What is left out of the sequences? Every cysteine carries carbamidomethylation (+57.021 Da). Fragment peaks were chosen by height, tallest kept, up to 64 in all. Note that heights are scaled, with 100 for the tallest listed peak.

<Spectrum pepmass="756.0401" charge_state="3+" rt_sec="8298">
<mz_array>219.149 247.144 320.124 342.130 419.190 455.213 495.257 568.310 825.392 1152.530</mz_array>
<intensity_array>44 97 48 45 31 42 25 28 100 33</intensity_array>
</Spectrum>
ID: GDFVVVPEDLLEQACVANYK (low, 60%)
Measured neutral mass: 2265.098 Da
Ion assignments: int. FV-28 at 219.149, int. FV at 247.144, b3 at 320.124, int. PED at 342.130, b4 at 419.190, int. PEDL at 455.213, y4 at 495.257, y7 at 825.392

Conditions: organism=Caenorhabditis elegans. The study asks how C. elegans encodes a learned salt concentration, and seeks neuronal targets of the kinase PKC-1. Neuron-specific proteins were biotinylated by pan-neuronal TurboID and enriched with streptavidin. Total and phosphopeptide profiles were then compared between pkc-1 loss-of-function mutants and worms expressing gain-of-function pkc-1 pan-neuronally, in triplicate. Sample details: material: whole animals, neuronal proteins labelled by TurboID; genotype: pkc-1(nj3) loss of function; pan-neuronal TurboID; time: young adult; extract: streptavidin-enriched proteins, total peptides. The proteins were cleaved with trypsin. Fragmentation: HCD; instrument: Q Exactive HF.